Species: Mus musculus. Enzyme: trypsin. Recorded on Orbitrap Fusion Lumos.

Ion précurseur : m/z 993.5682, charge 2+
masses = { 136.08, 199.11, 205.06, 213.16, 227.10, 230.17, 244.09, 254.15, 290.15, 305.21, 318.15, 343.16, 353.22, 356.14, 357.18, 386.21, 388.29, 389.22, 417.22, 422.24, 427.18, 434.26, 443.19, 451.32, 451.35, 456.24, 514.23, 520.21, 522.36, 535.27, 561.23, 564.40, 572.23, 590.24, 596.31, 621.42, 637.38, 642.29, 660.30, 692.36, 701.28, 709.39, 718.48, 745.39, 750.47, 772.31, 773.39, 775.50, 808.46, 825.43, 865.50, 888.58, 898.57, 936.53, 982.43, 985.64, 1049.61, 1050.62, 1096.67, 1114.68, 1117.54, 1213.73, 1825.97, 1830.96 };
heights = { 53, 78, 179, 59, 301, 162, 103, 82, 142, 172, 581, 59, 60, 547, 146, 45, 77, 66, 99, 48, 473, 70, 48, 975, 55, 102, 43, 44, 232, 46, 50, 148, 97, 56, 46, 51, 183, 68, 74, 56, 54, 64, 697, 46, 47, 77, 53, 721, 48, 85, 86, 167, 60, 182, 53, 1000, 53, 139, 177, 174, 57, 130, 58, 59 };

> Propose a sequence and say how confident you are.
1. M[Oxidation]GLVDQLVEPLGPGIK[TMTpro], probability 0.99

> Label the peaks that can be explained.
y1 at 451.32, y2 at 564.40, y3 at 621.42, y4 at 718.48, y5 at 775.50, y6 at 888.58, y7 at 985.64, y8 at 1114.68, b2 at 205.06, b3 at 318.15, b4 at 417.22, b6 at 660.30, b7 at 773.39, y8-H2O at 1096.67, b3-CH4SO at 254.15, b4-CH4SO at 353.22, b5-H2O at 514.23, b6-CH4SO at 596.31, b6-H2O at 642.29, b8-CH4SO at 808.46, a3 at 290.15, a4 at 389.22, a7 at 745.39, internal EP-CO at 199.11, internal LV at 213.16, internal EP at 227.10, internal DQ at 244.09, internal VDQ at 343.16, internal DQL at 357.18, internal PLGPG at 422.24, internal LVDQ at 456.24, tag ion at 305.21

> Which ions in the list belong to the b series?
b2, b3, b4, b6 and b7.

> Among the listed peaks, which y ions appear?
y1, y2, y3, y4, y5, y6, y7 and y8.